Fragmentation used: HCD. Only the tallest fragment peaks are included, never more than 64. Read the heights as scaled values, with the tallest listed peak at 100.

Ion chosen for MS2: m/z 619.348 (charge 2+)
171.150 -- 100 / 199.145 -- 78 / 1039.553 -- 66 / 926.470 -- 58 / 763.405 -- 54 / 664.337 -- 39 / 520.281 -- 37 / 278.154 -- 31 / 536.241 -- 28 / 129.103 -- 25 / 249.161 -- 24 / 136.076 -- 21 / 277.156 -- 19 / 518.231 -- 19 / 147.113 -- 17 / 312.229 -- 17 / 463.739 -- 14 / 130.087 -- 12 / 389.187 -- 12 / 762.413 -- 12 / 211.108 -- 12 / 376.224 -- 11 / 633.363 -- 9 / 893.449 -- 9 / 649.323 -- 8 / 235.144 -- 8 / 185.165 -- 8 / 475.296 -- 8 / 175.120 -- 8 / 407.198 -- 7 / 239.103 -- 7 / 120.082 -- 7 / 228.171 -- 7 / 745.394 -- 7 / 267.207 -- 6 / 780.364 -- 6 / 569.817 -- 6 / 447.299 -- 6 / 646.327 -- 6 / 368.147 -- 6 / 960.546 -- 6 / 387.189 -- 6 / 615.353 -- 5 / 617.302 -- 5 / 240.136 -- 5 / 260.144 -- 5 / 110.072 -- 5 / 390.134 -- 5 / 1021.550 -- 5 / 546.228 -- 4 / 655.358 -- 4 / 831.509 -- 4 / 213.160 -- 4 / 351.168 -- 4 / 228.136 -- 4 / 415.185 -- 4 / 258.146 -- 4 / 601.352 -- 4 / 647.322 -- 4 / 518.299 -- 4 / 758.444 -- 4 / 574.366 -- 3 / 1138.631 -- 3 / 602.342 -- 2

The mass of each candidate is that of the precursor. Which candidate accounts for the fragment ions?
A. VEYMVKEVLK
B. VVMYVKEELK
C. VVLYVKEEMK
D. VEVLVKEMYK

VVLYVKEEMK (C).

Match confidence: confident, 99%
Marked peaks: 129.103 = y1-H2O, 130.087 = y1-NH3, 136.076 = imm Y, 147.113 = y1, 171.150 = a2, 185.165 = internal VL-CO, 199.145 = b2, 213.160 = internal VL, 228.171 = internal VK, 240.136 = internal KE-H2O, 249.161 = internal LY-CO, 258.146 = internal KE, 260.144 = y2-H2O, 277.156 = internal LY, 278.154 = y2, 312.229 = b3, 376.224 = internal VLY, 387.189 = internal KEE, 389.187 = y3-H2O, 390.134 = internal EEM, 407.198 = y3, 447.299 = a4, 463.739 = y7++, 475.296 = b4, 518.231 = y4-H2O, 520.281 = y8++, 536.241 = y4, 569.817 = y9++, 574.366 = b5, 646.327 = y5-H2O, 664.337 = y5, 745.394 = y6-H2O, 763.405 = y6, 831.509 = b7, 926.470 = y7, 960.546 = b8, 1021.550 = y8-H2O, 1039.553 = y8, 1138.631 = y9